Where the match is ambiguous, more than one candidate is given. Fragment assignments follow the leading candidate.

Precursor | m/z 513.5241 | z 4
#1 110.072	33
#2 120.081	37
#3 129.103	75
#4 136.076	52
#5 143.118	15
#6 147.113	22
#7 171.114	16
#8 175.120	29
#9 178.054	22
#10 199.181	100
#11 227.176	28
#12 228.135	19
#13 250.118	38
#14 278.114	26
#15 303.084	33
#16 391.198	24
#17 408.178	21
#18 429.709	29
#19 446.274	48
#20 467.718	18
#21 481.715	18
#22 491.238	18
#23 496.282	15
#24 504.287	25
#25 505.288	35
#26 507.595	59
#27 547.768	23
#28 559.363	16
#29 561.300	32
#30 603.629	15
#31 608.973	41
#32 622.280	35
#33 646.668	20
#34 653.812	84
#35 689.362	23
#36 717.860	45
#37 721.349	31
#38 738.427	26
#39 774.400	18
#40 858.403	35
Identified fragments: [(110.072, "imm(H)"), (136.076, "imm(Y)"), (175.120, "y1"), (199.181, "a2"), (227.176, "b2"), (228.135, "int LN"), (250.118, "int NY-CO"), (278.114, "int NY"), (391.198, "int LNY"), (429.709, "y7++"), (491.238, "y4"), (504.287, "b4"), (547.768, "y9++"), (608.973, "y15+++"), (622.280, "y5"), (646.668, "y16+++"), (653.812, "y11++"), (717.860, "y12++"), (721.349, "y6"), (774.400, "y13++"), (858.403, "y7")]
Peptide: LLNYIKPDHVHVMMQGR
Probability: 99%
Monoisotopic mass: 2050.0605 Da
Precursor error: +3.3 ppm
Bond coverage: 11 of 16
Stretches of unproven order: N3-Y4, P7-D8, H9-V10, M14-G16

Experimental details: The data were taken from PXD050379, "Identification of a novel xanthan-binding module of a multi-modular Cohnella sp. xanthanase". The material is from Cohnella sp. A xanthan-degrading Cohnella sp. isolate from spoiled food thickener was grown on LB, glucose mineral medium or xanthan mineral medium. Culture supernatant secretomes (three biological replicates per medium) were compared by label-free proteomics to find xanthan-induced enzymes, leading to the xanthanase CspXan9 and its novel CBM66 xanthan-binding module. The sample: strain: 56 VKM B-36720; genome: JAZDQE000000000; material: culture supernatant (secretome); extract: in-gel tryptic digest. Cleavage enzyme: trypsin. These are HCD spectra acquired on Q Exactive HF.